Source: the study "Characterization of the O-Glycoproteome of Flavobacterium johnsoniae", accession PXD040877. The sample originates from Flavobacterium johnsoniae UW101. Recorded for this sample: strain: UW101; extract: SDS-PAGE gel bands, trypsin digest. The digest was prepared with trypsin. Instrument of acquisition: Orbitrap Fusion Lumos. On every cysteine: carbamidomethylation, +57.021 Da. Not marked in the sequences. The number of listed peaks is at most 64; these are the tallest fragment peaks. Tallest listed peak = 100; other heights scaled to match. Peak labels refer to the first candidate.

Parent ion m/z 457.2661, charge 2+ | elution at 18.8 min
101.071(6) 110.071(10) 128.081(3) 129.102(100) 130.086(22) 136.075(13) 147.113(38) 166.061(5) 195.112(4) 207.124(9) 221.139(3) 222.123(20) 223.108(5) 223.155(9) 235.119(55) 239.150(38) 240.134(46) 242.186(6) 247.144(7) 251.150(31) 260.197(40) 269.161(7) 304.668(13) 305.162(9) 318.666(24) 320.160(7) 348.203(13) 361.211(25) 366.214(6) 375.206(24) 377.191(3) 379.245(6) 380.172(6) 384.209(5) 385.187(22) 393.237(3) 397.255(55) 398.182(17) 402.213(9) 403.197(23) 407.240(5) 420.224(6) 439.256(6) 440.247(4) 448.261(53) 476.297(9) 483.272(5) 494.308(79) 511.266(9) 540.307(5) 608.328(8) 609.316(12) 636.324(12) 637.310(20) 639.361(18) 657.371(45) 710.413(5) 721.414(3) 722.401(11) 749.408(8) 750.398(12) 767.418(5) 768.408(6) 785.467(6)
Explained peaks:
| m/z | ion |
|---|---|
| 147.113 | y(1) |
| 260.197 | y(2) |
| 397.255 | y(3) |
| 494.308 | y(4) |
| 657.371 | y(5) |
| 785.467 | y(6) |
| 393.237 | y(6)^2+ |
| 420.224 | b(3) |
| 767.418 | b(6) |
| 384.209 | b(6)^2+ |
| 129.102 | y(1)-H2O |
| 130.086 | y(1)-NH3 |
| 242.186 | y(2)-H2O |
| 379.245 | y(3)-H2O |
| 476.297 | y(4)-H2O |
| 239.150 | b(2)-H2O |
| 240.134 | b(2)-NH3 |
| 402.213 | b(3)-H2O |
| 403.197 | b(3)-NH3 |
| 636.324 | b(5)-H2O |
| 637.310 | b(5)-NH3 |
| 318.666 | b(5)-H2O^2+ |
| 749.408 | b(6)-H2O |
| 750.398 | b(6)-NH3 |
| 375.206 | b(6)-H2O^2+ |
| 101.071 | a(1) |
| 448.261 | p-H2O^2+ |
| 207.124 | internal PH-CO |
| 223.155 | internal HL-CO |
| 235.119 | internal PH |
| 251.150 | internal HL |
| 348.203 | internal PHL |
| 398.182 | internal YPH |
| 511.266 | internal YPHL |
| 110.071 | imm(H) |
| 136.075 | imm(Y) |
Candidates, best first:
* QKYPHLK [0.99]
Mods: none
Chemical formula: C43H68N12O10
Bonds covered: 6 of 6
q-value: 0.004
Source protein: Chitinase ChiA (chiA, A5FB63)
Location: 107-113
Species: Flavobacterium johnsoniae
Residues the ladder does not order: none